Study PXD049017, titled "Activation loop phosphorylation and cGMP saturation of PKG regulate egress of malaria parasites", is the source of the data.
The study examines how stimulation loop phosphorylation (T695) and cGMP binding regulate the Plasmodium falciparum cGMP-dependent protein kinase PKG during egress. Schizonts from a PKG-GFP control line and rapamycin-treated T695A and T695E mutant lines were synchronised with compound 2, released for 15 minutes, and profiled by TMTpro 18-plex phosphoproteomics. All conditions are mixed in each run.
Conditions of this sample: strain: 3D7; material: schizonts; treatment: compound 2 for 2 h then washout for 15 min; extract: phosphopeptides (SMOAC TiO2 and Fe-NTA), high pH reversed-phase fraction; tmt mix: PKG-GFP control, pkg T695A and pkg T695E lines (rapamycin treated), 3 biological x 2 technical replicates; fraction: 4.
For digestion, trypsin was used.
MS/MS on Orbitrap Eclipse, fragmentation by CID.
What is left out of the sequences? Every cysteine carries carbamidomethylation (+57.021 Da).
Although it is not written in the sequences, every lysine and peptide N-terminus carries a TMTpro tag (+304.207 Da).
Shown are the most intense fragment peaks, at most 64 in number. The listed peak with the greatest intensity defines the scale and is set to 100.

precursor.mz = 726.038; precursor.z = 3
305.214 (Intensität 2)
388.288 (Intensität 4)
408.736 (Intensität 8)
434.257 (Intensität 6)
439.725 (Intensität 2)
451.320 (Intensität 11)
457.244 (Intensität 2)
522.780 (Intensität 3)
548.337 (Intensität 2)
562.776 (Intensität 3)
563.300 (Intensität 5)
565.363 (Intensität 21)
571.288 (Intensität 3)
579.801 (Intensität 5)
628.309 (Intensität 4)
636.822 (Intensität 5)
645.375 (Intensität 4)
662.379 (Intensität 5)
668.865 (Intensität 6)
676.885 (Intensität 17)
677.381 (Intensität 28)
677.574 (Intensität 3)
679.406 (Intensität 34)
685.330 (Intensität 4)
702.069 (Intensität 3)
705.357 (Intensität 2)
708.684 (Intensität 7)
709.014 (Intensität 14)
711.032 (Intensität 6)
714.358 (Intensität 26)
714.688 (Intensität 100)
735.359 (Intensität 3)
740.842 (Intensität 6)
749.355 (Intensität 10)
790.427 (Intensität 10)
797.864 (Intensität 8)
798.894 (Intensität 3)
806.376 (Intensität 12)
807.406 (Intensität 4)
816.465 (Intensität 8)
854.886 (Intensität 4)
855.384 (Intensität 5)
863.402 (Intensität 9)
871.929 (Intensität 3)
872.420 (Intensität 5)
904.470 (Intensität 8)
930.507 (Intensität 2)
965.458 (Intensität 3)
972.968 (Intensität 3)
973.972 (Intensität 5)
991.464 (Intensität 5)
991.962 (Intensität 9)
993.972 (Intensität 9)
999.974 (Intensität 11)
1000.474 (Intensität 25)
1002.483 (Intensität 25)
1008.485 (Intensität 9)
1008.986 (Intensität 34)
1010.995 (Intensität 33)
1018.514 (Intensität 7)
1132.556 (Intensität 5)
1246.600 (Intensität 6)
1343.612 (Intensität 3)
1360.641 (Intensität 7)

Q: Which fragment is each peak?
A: 679.406 [y3]; 565.363 [y2]; 806.376 [b11++]; 451.320 [y1]; 790.427 [b4]; 749.355 [b10++]; 863.402 [b12++]; 816.465 [y4]; 904.470 [b5]; 797.864 [b11-NH3++]; 408.736 [y4++]; 1360.641 [b9]; 1018.514 [b6]; 434.257 [b1]; 1246.600 [b8]; 740.842 [b10-NH3++]; 662.379 [y3-NH3]; 1132.556 [b7]; 579.801 [y7++]; 855.384 [b12-NH3++ 13C]; 563.300 [b2]; 636.822 [y8++]; 854.886 [b12-NH3++]; 628.309 [y8-NH3++]; 685.330 [y9-NH3++]; 807.406 [y11++]; 1343.612 [b9-NH3]; 522.780 [y6++]; 798.894 [y11-NH3++]; 871.929 [y12++]; 571.288 [y7-NH3++]; 930.507 [y5]; 457.244 [y5-NH3++]; 548.337 [y2-NH3]; 305.214 [cleaved tag]

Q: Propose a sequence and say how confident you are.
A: EENINNNNNHNNK, probability 99%

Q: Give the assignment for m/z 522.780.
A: m/z 522.780 is labelled y6++, which refers to the last 6 residues (NNHNNK), charge 2+.